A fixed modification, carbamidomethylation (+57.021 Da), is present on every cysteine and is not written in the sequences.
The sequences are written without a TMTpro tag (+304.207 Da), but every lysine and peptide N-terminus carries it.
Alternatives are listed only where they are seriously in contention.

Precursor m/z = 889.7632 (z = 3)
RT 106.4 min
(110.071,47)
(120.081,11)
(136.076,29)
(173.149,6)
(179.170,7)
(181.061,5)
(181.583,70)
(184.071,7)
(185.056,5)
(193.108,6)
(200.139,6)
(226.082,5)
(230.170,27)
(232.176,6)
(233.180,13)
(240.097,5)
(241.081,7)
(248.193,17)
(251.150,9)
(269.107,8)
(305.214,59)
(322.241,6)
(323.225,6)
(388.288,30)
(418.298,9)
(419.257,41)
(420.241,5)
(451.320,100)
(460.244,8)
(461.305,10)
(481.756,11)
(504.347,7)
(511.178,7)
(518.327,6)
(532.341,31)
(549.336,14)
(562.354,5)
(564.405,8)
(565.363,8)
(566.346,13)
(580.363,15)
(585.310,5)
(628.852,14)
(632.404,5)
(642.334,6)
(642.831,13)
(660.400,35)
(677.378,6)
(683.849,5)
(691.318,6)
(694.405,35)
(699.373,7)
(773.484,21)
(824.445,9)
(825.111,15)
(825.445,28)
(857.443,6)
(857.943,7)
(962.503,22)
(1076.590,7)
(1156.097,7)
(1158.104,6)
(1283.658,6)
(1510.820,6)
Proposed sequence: NLQLS[+79.9663]S[+79.9663]EENIIHMNEK
Confidence: 99%
PTMs: phosphorylation on S5 and phosphorylation on S6
Cleavages seen: 9 of 15
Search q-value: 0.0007
Source protein: Uncharacterized protein (PF3D7_1344700, A0A5K1K8X4)
Position in protein: 856-871
Organism: Plasmodium falciparum
Measured neutral mass: 2666.268 Da
Order taken from the database: S5-I11
Annotation: imm H 110.071; int(IH) 251.150; int(HM) 269.107; whole tag 305.214; b1+ 419.257; y1+ 451.320; y5++ 481.756; a2+ 504.347; b2+ 532.341; y2-H2O+ 562.354; y2+ 580.363; a3+ 632.404; b3+ 660.400; y3-NH3+ 677.378; y3+ 694.405; b4+ 773.484; y4+ 825.445; y5+ 962.503

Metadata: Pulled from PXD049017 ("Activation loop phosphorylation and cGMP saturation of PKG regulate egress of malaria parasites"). Source organism: Plasmodium falciparum 3D7. Experimental condition: strain: 3D7; material: schizonts; treatment: compound 2 for 2 h then washout for 15 min; extract: phosphopeptides (SMOAC TiO2 and Fe-NTA), high pH reversed-phase fraction; tmt mix: PKG-GFP control, pkg T695A and pkg T695E lines (rapamycin treated), 3 biological x 2 technical replicates; fraction: 4. Protease for the digest: trypsin. MS/MS on Orbitrap Eclipse, fragmentation by HCD.